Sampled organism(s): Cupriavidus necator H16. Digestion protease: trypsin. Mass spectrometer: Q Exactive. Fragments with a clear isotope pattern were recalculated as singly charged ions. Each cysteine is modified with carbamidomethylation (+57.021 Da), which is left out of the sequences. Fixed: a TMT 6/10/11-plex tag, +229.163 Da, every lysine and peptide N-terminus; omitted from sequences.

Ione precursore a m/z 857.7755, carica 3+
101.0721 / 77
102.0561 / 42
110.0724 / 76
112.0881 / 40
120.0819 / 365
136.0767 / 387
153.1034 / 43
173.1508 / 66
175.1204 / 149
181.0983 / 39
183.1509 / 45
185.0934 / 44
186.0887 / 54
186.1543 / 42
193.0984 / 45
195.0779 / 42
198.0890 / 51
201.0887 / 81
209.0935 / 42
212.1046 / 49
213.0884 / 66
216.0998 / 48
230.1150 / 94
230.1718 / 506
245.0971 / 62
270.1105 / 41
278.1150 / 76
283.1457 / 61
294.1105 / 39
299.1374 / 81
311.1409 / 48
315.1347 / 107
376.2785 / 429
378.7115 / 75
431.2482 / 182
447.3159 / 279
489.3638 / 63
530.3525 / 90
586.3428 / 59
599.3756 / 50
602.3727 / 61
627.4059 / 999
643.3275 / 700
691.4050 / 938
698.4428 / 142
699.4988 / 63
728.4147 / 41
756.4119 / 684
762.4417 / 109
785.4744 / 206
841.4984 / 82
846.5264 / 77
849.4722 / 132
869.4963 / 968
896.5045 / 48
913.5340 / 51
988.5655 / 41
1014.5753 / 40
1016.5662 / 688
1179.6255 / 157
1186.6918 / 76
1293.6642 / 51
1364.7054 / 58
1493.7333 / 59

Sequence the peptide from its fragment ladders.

Converting the precursor at m/z 857.7755 (3+) to neutral mass gives 2570.305 Da.

y ions read from the C-terminal end; the starting point is water plus a proton (19.018):
y1 376.2785: +357.2607 = K(+229.16)
y2 447.3159: +71.0374 = A
y4 691.4050: +244.0891 = perhaps D + E, or M(+15.99) + P (order unknown)
y5 762.4417: +71.0367 = A
y6 849.4722: +87.0305 = S
Remaining mass between the last y ion and MH+: 1721.84 = a stretch that the mass alone does not identify

b ladder (N-terminus first), start = proton (1.007):
b2 431.2482: +430.2409 = perhaps N + S, after taking off the terminal +229.16 (order unknown)
b4 643.3275: +212.0793 = perhaps D + P (order unknown)
b5 756.4119: +113.0844 = L/I
b6 869.4963: +113.0844 = L/I
b7 1016.5662: +147.0699 = F
b8 1179.6255: +163.0593 = Y
b 1293.6642: +114.0387 = maybe N, or G + G
b 1364.7054: +71.0412 = A
b 1493.7333: +129.0279 = E

Given the precursor mass, the b ion at 1493.7333 and the y ion at 849.4722 break bonds that are 229.11 apart: perhaps Q + T (order unknown)

The steps fix <gap 430.2409><gap 212.0793>LLFY<gap 114.0387>AE<gap 229.11>SA<gap 244.0891>AK, where a mass stands for residues that they leave open. L stands for leucine or isoleucine, which have the same mass.

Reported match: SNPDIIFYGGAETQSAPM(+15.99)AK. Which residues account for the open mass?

The gap of 430.2409 is (+229.16)-SN, calculated 430.238.
The gap of 212.0793 is PD, calculated 212.080.
The gap of 114.0387 is GG, calculated 114.043.
The gap of 229.11 is TQ, calculated 229.106.
The gap of 244.0891 is PM(+15.99), calculated 244.088.
Peptide mass: 2570.309 Da (calculated).

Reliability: 99%
Assigned peaks:
* 376.28 = y1
* 447.32 = y2
* 691.41 = y4
* 762.44 = y5
* 849.47 = y6
* 431.25 = b2
* 643.33 = b4
* 756.41 = b5
* 869.50 = b6
* 1016.57 = b7
* 1179.63 = b8
* 1293.66 = b10
* 1364.71 = b11
* 1493.73 = b12
* 530.35 = y3-CH4SO
* 627.41 = y4-CH4SO
* 698.44 = y5-CH4SO
* 785.47 = y6-CH4SO
* 913.53 = y7-CH4SO
* 1014.58 = y8-CH4SO
* 728.41 = a5
* 841.50 = a6
* 988.57 = a7
* 185.09 = PD-CO internal
* 186.09 = GGA internal
* 198.09 = QS-H2O internal
* 201.09 = AE internal
* 212.10 = NP internal
* 213.09 = PD internal
* 216.10 = QS internal
* 230.12 = TQ internal
* 245.10 = PM(+15.99) internal
* 278.12 = YGG internal
* 283.15 = FY-CO internal
* 311.14 = FY internal
* 101.07 = Q immonium
* 102.06 = E immonium
* 120.08 = F immonium
* 136.08 = Y immonium
* 230.17 = intact tag